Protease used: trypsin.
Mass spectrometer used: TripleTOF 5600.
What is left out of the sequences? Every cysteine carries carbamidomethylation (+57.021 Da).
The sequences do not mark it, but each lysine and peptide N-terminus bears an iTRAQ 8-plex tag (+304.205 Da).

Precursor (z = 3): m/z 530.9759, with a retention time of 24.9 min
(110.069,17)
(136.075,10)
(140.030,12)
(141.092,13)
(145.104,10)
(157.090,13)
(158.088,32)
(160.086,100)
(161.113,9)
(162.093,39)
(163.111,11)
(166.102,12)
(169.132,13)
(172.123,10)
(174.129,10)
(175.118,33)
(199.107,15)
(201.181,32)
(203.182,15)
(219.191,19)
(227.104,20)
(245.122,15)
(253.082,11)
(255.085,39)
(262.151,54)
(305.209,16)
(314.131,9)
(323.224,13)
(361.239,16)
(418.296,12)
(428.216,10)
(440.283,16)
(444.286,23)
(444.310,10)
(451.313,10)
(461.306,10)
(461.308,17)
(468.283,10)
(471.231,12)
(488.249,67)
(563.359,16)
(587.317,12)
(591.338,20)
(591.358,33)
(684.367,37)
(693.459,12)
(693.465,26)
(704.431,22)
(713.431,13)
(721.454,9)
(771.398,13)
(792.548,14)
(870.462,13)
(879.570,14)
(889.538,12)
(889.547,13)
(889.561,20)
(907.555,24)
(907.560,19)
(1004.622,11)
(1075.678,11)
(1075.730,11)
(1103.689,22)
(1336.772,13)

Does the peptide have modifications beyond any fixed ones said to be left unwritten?
None to report.

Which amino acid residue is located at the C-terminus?
Arginine (R).

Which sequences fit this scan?
#1 RFIVSPVPESR, very strong, 99%

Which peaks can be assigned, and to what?
488.249: y4
262.151: y2
684.367: y6
175.118: y1
591.358: b2-17
693.465: a3
704.431: b3-17
1103.689: b7
889.561: b5-18
907.560: b5
461.308: b1
361.239: b3^2+
245.122: y2-17
879.570: a5
771.398: y7
870.462: y8
587.317: y5
1004.622: b6
721.454: b3

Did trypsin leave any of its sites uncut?
After R1; 1 in total.

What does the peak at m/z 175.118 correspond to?
The peak at m/z 175.118 is the ion y1, which here means the last residue (R), charge 1+.